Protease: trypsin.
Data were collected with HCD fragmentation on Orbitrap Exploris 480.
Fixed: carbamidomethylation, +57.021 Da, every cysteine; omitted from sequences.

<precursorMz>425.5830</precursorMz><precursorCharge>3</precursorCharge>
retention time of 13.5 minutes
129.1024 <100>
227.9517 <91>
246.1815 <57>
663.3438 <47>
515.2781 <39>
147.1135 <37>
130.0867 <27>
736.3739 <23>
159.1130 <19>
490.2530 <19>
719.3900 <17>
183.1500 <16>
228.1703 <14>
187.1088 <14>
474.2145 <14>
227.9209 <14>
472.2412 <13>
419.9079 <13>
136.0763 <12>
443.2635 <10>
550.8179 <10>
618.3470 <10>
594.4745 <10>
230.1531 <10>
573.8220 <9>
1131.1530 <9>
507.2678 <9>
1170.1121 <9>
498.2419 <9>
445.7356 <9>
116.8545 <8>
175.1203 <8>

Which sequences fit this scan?
KVQSLTKEDVK
Match probability: 99%

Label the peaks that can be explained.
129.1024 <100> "y1-H2O"
227.9517 <91> "n/a"
246.1815 <57> "y2"
663.3438 <47> "n/a"
515.2781 <39> "b9^2"
147.1135 <37> "y1"
130.0867 <27> "y1-NH3"
736.3739 <23> "n/a"
159.1130 <19> "n/a"
490.2530 <19> "y4"
719.3900 <17> "y6"
183.1500 <16> "n/a"
228.1703 <14> "b2"
187.1088 <14> "n/a"
474.2145 <14> "n/a"
227.9209 <14> "n/a"
472.2412 <13> "y4-H2O"
419.9079 <13> "p-NH3^3"
136.0763 <12> "n/a"
443.2635 <10> "b4"
550.8179 <10> "n/a"
618.3470 <10> "y5"
594.4745 <10> "n/a"
230.1531 <10> "n/a"
573.8220 <9> "y10^2"
1131.1530 <9> "n/a"
507.2678 <9> "n/a"
1170.1121 <9> "n/a"
498.2419 <9> "n/a"
445.7356 <9> "n/a"
116.8545 <8> "n/a"
175.1203 <8> "n/a"